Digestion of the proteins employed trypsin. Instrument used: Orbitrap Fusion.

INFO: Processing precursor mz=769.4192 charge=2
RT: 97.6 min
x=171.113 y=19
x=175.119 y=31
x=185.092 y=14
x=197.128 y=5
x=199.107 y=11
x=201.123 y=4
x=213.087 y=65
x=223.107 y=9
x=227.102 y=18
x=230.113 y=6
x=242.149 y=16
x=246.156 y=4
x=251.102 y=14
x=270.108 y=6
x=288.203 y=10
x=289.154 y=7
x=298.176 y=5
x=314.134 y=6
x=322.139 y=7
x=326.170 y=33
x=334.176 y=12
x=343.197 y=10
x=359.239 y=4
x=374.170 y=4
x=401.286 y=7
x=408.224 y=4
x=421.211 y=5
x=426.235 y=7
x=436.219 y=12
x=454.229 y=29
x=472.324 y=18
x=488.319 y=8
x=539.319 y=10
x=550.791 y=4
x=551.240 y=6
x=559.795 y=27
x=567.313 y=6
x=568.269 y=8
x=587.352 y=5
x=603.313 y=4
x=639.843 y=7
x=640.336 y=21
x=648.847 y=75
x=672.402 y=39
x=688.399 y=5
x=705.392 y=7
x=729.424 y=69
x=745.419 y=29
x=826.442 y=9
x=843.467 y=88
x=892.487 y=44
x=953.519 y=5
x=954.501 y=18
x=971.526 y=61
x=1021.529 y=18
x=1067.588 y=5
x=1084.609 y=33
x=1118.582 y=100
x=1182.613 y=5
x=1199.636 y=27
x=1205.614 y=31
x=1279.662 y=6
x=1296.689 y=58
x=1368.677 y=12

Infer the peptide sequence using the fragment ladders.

The neutral mass is 1536.824 Da for the 2+ precursor at m/z 769.4192.

y ions in order from the C-terminus, measured from water plus a proton (19.018):
y1 175.119: +156.101 = R
y2 288.203: +113.084 = L/I
y3 401.286: +113.083 = L/I
y4 488.319: +87.033 = S
y6 672.402: +184.083 = maybe P + S; order not shown
y7 729.424: +57.022 = G
y8 843.467: +114.043 = N
y9 971.526: +128.059 = Q
y10 1084.609: +113.083 = L/I
y11 1199.636: +115.027 = D
y12 1296.689: +97.053 = P
Remaining mass between the last y ion and MH+: 241.14 = maybe L/I + Q; order not shown

The b series is read from the N-terminus and starts from a proton (1.007):
b? 242.149: +241.142 = maybe L/I + Q; order not shown
b? 454.229: +212.080 = maybe D + P; order not shown
b? 567.313: +113.084 = L/I

From these steps alone: <gap 241.142>PDLQNG<gap 184.083>SLLR. Each L may be isoleucine.

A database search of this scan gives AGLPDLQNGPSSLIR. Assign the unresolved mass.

241.142: AGL, 241.143 by calculation
184.083: PS, 184.085 by calculation
Total: 1536.826 Da calculated, 1536.824 Da from the precursor.

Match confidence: high
Peak assignments: [(175.119, "y1"), (185.092, "internal PS"), (201.123, "internal SL"), (213.087, "internal PD"), (242.149, "b3"), (288.203, "y2"), (326.170, "internal LPD"), (401.286, "y3"), (426.235, "a5"), (436.219, "b5-H2O"), (454.229, "b5"), (488.319, "y4"), (539.319, "a6"), (567.313, "b6"), (568.269, "internal PDLQN"), (639.843, "y12-H2O(2+)"), (640.336, "y12-NH3(2+)"), (648.847, "y12(2+)"), (672.402, "y6"), (705.392, "y13(2+)"), (729.424, "y7"), (826.442, "y8-NH3"), (843.467, "y8"), (953.519, "y9-H2O"), (954.501, "y9-NH3"), (971.526, "y9"), (1067.588, "y10-NH3"), (1084.609, "y10"), (1182.613, "y11-NH3"), (1199.636, "y11"), (1279.662, "y12-NH3"), (1296.689, "y12")]
Another precursor seems to contribute: VAYSPEFGTDILAR (2+), giving b2 171.113, y2 246.156, b3 334.176, y3 359.239, y4 472.324, y5 587.352, y6 688.399, y7 745.419, y8 892.487, y9 1021.529, y10 1118.582, y11 1205.614, y12 1368.677